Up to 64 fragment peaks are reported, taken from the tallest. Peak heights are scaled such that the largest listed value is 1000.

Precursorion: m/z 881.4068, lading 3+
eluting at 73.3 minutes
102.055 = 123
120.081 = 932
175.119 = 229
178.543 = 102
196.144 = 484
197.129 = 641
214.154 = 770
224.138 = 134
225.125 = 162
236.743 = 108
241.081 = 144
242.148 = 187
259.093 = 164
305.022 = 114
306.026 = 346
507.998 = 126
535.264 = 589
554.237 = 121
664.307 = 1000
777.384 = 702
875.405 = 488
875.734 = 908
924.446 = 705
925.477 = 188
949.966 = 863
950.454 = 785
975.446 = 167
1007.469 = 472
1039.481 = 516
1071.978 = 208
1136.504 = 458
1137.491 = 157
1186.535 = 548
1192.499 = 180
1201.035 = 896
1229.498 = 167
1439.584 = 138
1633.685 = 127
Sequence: QLEEEDGSRDSPLFDFIESC[+57.0215]LR
Reliability: confident, 99%
Modifications: carbamidomethylation on C20 | Chemical formula: C112H172N30O42S | Intensity explained: 76% | Protein match: Coatomer subunit gamma-1 (COPG1, Q9Y678) | Residues: 239-260
Matched peaks: 102.055 [imm(E)] | 120.081 [imm(F)] | 175.119 [y_1] | 214.154 [a_2] | 224.138 [b_2-H2O] | 225.125 [b_2-NH3] | 241.081 [int EE-H2O] | 242.148 [b_2] | 259.093 [int EE] | 535.264 [y_4] | 664.307 [y_5] | 777.384 [y_6] | 875.405 [parent-H2O(3+)] | 875.734 [parent-NH3(3+)] | 924.446 [y_7] | 949.966 [y_16(2+)] | 1007.469 [y_17(2+)] | 1039.481 [y_8] | 1071.978 [y_18(2+)] | 1136.504 [y_19(2+)] | 1186.535 [y_9] | 1192.499 [y_20-NH3(2+)] | 1201.035 [y_20(2+)] | 1229.498 [b_11-NH3]

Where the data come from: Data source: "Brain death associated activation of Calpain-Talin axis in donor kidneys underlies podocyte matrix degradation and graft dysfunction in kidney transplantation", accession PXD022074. Organism of origin: Homo sapiens. Sample conditions: run type: fraction series; material: kidney cortex biopsy, pooled; fraction: gel slice 08. Digestion: trypsin. Mass spectrometer used: Q Exactive HF.